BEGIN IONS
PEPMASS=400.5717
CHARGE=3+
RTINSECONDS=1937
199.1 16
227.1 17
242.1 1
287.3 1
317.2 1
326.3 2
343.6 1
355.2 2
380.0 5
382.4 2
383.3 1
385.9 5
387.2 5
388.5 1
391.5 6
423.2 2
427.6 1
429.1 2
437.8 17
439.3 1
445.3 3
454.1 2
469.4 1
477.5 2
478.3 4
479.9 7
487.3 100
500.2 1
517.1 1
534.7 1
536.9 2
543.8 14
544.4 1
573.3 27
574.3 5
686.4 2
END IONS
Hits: {"LLVTSEKPGAGK": "99%"}
Modified residues: none | Chemical formula: C53H94N14O17 | Calculated monoisotopic mass: 1198.6921 Da | Precursor error: +0.9 ppm | Cleavages seen: 4 of 11 | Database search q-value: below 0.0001 | Taxon: Staphylococcus aureus | Observed mass: 1198.693 Da
Annotated peaks:
- a2, 199.1
- b2, 227.1
- y8++, 387.2
- y9++, 437.8
- y10-H2O++, 478.3
- y10++, 487.3
- y11++, 543.8

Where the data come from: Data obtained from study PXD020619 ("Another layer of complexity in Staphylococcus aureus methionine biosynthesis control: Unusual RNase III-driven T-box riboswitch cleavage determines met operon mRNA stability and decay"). This one is from Staphylococcus aureus subsp. aureus str. Newman. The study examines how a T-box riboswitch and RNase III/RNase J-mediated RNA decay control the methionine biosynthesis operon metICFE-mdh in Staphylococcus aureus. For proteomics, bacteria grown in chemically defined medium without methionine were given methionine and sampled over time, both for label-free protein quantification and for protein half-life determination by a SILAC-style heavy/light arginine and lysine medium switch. Digestion protease: trypsin. The data were collected using CID fragmentation. Fragments were measured at unit resolution, so match them within 0.5 m/z.